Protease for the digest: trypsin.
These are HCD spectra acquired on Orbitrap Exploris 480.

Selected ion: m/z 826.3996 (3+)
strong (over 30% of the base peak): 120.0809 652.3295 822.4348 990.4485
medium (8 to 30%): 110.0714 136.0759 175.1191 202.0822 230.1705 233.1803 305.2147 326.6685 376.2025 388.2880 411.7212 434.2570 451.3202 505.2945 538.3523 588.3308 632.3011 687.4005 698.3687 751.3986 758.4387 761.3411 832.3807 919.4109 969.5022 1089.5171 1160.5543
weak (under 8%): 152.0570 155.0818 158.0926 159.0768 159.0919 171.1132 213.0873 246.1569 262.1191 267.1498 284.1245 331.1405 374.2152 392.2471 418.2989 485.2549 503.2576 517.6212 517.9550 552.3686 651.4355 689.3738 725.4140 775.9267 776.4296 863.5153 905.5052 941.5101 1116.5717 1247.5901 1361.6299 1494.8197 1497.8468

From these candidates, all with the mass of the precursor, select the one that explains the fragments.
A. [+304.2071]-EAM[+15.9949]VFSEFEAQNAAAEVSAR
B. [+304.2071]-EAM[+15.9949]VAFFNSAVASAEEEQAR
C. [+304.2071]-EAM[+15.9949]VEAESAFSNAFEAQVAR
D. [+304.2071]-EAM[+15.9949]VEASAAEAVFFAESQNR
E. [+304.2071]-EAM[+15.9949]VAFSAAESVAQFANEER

Best fit: B
Matched b and y ions by option: 6 for A, 20 for B, 7 for C, 5 for D and 7 for E.

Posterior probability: 99%
Labelled peaks:
  120.0809 imm. F
  158.0926 y1-NH3
  159.0768 internal-SA
  171.1132 internal-VA
  175.1191 y1
  202.0822 internal-NS
  246.1569 y2
  262.1191 internal-FN
  305.2147 tag ion
  374.2152 y3
  434.2570 b1
  503.2576 y4
  505.2945 b2
  588.3308 b3-CH4SO
  632.3011 y5
  652.3295 b3
  687.4005 b4-CH4SO
  751.3986 b4
  758.4387 b5-CH4SO
  761.3411 y6
  822.4348 b5
  832.3807 y7
  905.5052 b6-CH4SO
  919.4109 y8
  941.5101 a6
  969.5022 b6
  990.4485 y9
  1089.5171 y10
  1116.5717 b7
  1160.5543 y11
  1247.5901 y12
  1361.6299 y13